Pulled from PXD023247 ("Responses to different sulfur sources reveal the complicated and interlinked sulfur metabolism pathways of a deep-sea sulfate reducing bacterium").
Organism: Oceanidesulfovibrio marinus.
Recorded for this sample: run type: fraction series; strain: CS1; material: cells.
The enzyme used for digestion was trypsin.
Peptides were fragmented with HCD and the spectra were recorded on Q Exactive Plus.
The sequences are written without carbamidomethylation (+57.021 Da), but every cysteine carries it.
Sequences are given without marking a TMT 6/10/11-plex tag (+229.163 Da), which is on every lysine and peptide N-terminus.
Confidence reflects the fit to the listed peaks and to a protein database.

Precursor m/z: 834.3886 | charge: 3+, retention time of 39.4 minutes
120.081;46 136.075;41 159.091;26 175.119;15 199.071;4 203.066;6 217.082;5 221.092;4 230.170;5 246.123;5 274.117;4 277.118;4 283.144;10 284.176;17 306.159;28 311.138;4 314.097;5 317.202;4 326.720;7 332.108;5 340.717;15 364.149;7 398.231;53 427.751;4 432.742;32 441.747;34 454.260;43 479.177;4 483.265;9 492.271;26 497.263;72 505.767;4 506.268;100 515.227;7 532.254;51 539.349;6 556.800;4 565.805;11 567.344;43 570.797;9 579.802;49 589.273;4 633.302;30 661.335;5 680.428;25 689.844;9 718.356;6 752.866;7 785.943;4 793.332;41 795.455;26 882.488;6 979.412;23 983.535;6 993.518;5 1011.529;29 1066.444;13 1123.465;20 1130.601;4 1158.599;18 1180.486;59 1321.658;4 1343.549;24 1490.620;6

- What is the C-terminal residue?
  Arginine (R)

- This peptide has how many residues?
  The peptide is 19 residues long.

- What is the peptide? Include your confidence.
  SHIIDSEFYGGSWCTPEMR
Confidence in the match: high

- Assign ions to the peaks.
  120.081  imm F
136.075  imm Y
159.091  imm W
175.119  y1
199.071  int SE-18
203.066  int DS
217.082  int SE
221.092  int YG
230.170  cleaved tag
246.123  int SW-28
274.117  int SW
277.118  int EF
283.144  int FY-28
284.176  b3^2+
306.159  y2
311.138  int FY
314.097  int DSE-18
317.202  b1
332.108  int DSE
340.717  b4^2+
364.149  int SEF
398.231  b5^2+
432.742  b6-18^2+
441.747  b6^2+
454.260  b2
479.177  int DSEF
497.263  b7-18^2+
506.268  b7^2+
515.227  y4-17
532.254  y4
539.349  a3
567.344  b3
570.797  b8-18^2+
579.802  b8^2+
633.302  y5
661.335  b9^2+
680.428  b4
689.844  b10^2+
718.356  b11^2+
752.866  b12-18^2+
793.332  y6
795.455  b5
882.488  b6
979.412  y7
983.535  a7
993.518  b7-18
1011.529  b7
1066.444  y8
1123.465  y9
1130.601  a8
1158.599  b8
1180.486  y10
1321.658  b9
1343.549  y11
1490.620  y12

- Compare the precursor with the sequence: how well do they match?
  Expected m/z 834.3858; deviation +3.4 ppm.

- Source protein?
  Adenylosuccinate lyase (DQK91_02565, A0A6P1ZM09), residues 2 to 20.

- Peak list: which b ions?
  b1, b2, b3, b4, b5, b6, b7, b8, b9, b10 and b11.